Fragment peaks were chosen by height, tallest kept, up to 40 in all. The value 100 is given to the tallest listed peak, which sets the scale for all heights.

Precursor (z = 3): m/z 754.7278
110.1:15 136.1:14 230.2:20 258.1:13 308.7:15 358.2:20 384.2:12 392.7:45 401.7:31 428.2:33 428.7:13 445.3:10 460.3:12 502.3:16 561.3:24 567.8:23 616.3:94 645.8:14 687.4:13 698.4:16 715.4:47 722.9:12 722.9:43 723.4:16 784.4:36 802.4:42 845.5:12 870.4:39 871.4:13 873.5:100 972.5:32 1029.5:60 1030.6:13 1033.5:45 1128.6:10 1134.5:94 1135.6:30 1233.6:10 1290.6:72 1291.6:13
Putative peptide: no peptide assigned

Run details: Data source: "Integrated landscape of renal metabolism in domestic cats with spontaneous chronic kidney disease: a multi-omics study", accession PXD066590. Species of origin: Felis catus. Experimental condition: material: kidney cortex. Digest: trypsin. These spectra were measured on Orbitrap Fusion Lumos. Fragment m/z values are accurate only to about 0.5.